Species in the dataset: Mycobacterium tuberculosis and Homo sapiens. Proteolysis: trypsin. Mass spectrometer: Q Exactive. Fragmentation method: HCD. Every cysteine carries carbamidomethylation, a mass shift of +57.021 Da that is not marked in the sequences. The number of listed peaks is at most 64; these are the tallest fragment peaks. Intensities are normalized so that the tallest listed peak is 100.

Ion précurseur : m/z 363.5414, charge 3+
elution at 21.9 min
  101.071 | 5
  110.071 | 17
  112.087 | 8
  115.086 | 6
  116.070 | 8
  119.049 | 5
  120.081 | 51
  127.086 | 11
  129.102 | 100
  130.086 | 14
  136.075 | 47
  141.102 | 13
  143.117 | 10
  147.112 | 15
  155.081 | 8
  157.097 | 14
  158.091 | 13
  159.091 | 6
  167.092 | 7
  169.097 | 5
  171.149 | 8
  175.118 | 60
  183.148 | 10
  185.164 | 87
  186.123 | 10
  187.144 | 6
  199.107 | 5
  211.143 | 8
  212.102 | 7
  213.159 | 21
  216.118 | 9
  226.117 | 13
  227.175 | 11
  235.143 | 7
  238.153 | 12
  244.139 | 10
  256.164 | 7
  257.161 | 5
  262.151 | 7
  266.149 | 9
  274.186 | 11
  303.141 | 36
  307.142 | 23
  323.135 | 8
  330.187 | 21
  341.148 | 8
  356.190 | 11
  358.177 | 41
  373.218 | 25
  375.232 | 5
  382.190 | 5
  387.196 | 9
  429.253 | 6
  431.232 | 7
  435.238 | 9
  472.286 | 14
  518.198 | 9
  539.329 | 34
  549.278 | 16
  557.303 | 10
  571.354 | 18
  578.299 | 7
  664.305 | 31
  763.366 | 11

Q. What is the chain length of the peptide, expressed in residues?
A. 9 amino acid residues.

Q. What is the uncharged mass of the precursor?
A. Using (m/z − 1.00728) × 3, the mass is 1087.602 Da.

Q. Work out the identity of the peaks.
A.
147.112	y1
307.142	y2
435.238	y3
549.278	y4
664.305	y5
763.366	y6
382.190	y6(2+)
213.159	b2
129.102	y1-18
130.086	y1-17
185.164	a2
518.198	int. DNKC

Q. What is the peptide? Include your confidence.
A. IVLVDNKCK, near certain